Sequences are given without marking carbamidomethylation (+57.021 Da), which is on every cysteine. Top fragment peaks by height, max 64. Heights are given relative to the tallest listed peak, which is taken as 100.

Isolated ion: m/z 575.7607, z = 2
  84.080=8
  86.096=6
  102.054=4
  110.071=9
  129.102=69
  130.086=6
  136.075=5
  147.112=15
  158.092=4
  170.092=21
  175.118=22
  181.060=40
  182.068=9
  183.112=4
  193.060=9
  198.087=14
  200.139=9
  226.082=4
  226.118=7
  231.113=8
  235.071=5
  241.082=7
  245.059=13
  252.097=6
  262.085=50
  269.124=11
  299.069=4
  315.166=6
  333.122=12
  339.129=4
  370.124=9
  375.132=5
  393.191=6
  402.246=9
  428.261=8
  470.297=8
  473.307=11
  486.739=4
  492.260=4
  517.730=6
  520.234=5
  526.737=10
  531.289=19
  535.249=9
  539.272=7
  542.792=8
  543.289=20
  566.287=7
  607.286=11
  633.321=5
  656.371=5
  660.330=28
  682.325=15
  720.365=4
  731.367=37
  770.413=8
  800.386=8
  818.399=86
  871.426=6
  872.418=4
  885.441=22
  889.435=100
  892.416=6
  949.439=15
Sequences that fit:
1) NM(+15.99)ASAEENLR (0.99)
Modified residues: oxidation on M2; Chemical formula: C44H75N15O19S; Calculated mass: 1149.5084 Da; Precursor mass error: -1.4 ppm; Bonds covered: 7 of 9; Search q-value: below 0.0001; Precursor neutral mass: 1149.507 Da; Stretches of unproven order: N1-M2, N8-L9
Peak identities: 889.44 [y8] | 818.40 [y7] | 262.09 [b2] | 731.37 [y6] | 660.33 [y5] | 175.12 [y1] | 531.29 [y4] | 198.09 [b2-CH4SO] | 245.06 [b2-NH3] | 333.12 [b3] | 269.12 [b3-CH4SO] | 402.25 [y3] | 800.39 [y7-H2O] | 86.10 [Imm-L/I] | 871.43 [y8-H2O] | 102.05 [Imm-E] | 872.42 [y8-NH3] | 158.09 [y1-NH3]

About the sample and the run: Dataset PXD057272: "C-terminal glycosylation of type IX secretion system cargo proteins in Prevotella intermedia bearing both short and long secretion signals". The sample comes from Prevotella intermedia ATCC 25611 = DSM 20706. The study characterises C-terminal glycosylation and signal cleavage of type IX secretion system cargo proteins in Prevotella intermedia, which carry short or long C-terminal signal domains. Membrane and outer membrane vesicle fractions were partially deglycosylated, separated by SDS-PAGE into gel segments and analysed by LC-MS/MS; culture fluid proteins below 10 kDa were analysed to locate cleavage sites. Proteins were cut into peptides with trypsin. The mass spectrometer was Orbitrap Fusion Lumos.